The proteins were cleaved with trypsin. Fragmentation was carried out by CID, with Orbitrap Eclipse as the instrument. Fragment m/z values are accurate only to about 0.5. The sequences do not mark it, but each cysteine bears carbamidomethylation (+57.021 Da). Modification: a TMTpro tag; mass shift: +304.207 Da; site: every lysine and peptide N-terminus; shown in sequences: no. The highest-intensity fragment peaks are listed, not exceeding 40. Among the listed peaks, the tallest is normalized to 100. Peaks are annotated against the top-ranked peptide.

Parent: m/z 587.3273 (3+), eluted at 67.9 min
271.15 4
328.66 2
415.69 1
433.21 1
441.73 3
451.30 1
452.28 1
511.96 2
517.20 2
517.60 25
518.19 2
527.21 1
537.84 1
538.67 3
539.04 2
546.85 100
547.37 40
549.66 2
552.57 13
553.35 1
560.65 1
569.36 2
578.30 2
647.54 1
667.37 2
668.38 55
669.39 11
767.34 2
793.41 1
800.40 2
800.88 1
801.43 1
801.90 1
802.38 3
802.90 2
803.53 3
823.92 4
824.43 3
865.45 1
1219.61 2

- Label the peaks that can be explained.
  546.85 is y9^2, 668.38 is b3, 552.57 is b7^2, 669.39 is b3 13C, 441.73 is y7^2, 767.34 is y6-H2O, 1219.61 is b8

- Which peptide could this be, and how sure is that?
  FTDPLPEDRPLR, confident

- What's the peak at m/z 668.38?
  Assignment for m/z 668.38: b3, i.e. the first 3 residues (FTD), charge 1+.

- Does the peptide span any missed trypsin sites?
  No, none.

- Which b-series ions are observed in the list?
  b3, b7 and b8.